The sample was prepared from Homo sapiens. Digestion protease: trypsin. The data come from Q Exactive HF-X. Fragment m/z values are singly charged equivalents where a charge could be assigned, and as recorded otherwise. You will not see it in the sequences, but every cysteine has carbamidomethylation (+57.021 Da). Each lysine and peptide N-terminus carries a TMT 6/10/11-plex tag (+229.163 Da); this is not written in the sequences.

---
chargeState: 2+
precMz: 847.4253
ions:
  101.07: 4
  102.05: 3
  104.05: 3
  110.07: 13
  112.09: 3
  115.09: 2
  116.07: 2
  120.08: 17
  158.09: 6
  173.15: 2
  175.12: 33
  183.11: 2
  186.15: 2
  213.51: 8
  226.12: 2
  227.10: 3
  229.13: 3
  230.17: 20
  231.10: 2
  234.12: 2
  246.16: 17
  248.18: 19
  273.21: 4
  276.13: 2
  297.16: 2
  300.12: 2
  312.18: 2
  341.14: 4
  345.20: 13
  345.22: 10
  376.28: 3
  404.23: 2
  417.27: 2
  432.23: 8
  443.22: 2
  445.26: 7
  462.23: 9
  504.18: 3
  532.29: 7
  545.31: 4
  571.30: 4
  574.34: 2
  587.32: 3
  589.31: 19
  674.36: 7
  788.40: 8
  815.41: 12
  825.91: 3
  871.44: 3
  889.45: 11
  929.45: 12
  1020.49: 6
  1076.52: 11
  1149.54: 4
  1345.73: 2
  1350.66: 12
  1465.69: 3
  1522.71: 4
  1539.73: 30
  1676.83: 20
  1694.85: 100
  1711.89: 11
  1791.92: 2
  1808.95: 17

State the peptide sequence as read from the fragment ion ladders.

The precursor at m/z 847.4253 with charge 2+ has a neutral mass of 1692.836 Da.

Reading from the C-terminal end, the y series starts at water plus a proton (19.018):
y1 175.12: +156.10 = R
y2 246.16: +71.04 = A
y4 462.23: +216.07 = possibly D + T, or E + S (order not shown)
y? 1020.49: +558.26 = an unresolved gap
y? 1149.54: +129.05 = E
Remainder from the last y ion to MH+: 544.30 = possibly E + W, after taking off the terminal +229.16 (order not shown)

b-ion series, N-terminus onward, starting at 1.007 (a proton):
b1 345.20: +344.19 = D with the terminal +229.16
b2 432.23: +87.03 = S
b3 545.31: +113.08 = L/I
b4 674.36: +129.05 = E
b5 788.40: +114.04 = N
b6 889.45: +101.05 = T

b 889.45 plus y 462.23 differs from the neutral mass plus two protons by 343.17 = an unresolved gap

These singly charged ions give only part of the sequence: DSLENT[343.17 Da][216.07 Da]AR. Each L may be isoleucine.

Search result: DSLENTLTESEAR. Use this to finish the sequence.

343.17 Da is LTE, whose residues add up to 343.174.
216.07 Da is SE, whose residues add up to 216.075.
Peptide mass: 1692.837 Da (calculated).

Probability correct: 0.99
Ion assignments:
* 102.05 = Imm-E
* 112.09 = Imm-R-NH3
* 158.09 = y1-NH3
* 175.12 = y1
* 229.13 = y2-NH3
* 230.17 = tag ion
* 246.16 = y2
* 345.20 = b1
* 404.23 = a2
* 432.23 = b2
* 462.23 = y4
* 545.31 = b3
* 674.36 = b4
* 788.40 = b5
* 871.44 = b6-H2O
* 889.45 = b6
* 1020.49 = y9
* 1149.54 = y10